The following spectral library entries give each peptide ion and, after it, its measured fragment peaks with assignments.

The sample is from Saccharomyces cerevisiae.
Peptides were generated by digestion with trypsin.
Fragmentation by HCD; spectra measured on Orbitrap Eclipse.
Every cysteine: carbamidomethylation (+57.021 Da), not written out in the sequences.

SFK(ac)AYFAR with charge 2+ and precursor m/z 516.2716
120.081|17 <F immonium>
126.092|63 <K(ac)-NH3 immonium>
136.076|5 <Y immonium>
143.118|6 <K(ac) immonium>
175.120|14 <y1>
181.568|6
207.113|76 <a2>
214.120|4
214.156|7 <K(ac)A-CO internal>
228.135|3
233.166|7
235.109|9 <b2>
242.151|6 <K(ac)A internal>
246.157|6 <y2>
252.135|3
270.182|7
285.165|4
288.204|4
316.177|4
318.182|5 <FK(ac) internal>
376.199|4 <y3-NH3>
393.226|13 <y3>
399.220|10 <y6 2+>
405.215|25 <b3>
417.218|15
424.207|4
467.755|6
530.302|4
534.224|4
556.289|44 <y4>
627.326|100 <y5>
643.391|6
772.433|13
797.432|81 <y6>
803.398|7
818.422|5
837.446|4
874.437|4
919.501|4
934.501|8
Posterior probability: 99%